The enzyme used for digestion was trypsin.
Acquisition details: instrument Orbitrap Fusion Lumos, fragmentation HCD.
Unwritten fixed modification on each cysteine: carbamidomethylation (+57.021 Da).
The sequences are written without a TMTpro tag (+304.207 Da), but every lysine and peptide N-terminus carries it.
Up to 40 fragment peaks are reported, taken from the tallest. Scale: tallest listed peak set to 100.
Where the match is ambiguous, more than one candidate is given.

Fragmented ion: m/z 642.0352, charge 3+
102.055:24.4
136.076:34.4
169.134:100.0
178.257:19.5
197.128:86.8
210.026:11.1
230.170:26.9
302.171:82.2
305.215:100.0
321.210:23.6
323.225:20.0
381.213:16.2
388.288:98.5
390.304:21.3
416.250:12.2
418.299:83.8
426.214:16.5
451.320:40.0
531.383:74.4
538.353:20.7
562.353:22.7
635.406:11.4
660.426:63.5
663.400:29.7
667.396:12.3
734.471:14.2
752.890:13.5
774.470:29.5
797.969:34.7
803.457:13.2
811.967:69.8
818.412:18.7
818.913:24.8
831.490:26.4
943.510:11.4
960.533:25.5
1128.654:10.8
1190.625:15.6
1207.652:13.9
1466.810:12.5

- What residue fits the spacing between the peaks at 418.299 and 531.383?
  Subtraction gives 113.084, which matches the residue mass of leucine or isoleucine (L/I) (113.084).

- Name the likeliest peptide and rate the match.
  IIENGETEKPVS
Assignment confidence: 99%

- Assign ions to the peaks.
  102.055	Imm-E
302.171	y3
305.215	cleaved tag
390.304	a1
418.299	b1
531.383	b2
660.426	b3
663.400	int. TEK
734.471	y4
774.470	b4
803.457	b9-NH3²⁺
811.967	b9²⁺
831.490	b5
943.510	b6-NH3
960.533	b6
1190.625	b8